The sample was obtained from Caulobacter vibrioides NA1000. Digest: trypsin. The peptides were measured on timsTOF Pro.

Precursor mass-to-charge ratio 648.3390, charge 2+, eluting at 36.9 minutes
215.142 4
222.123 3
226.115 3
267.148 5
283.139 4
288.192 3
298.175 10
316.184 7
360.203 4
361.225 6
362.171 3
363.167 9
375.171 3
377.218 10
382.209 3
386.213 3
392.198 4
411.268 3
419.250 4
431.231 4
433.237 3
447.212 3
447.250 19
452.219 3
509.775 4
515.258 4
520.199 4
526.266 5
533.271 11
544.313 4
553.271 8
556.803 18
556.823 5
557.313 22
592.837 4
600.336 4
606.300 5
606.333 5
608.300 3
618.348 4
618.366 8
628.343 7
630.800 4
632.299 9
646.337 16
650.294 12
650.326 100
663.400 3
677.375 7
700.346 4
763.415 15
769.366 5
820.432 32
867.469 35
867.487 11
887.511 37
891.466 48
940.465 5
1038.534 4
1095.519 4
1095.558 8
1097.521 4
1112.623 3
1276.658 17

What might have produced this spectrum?
LSGFAGLPTYNR
Estimated confidence: very high, 99%
Also possible: nothing close

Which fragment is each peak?
* 553.271 = y(4)
* 650.326 = y(5)
* 763.415 = y(6)
* 382.209 = y(6)^2+
* 820.432 = y(7)
* 891.466 = y(8)
* 1038.534 = y(9)
* 1095.558 = y(10)
* 533.271 = b(6)
* 515.258 = b(6)-H2O
* 628.343 = b(7)-H2O
* 362.171 = int. PTY
* 363.167 = int. SGFA

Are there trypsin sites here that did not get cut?
No missed sites.

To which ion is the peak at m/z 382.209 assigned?
m/z: 382.209 | Ion: y(6)^2+ | Description: the last 6 residues (LPTYNR), charge 2+

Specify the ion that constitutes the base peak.
m/z 650.326 is labelled y(5), which refers to the last 5 residues (PTYNR), charge 1+.

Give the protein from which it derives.
DNA mismatch repair protein MutL (mutL, B8H173), residues 242 to 253.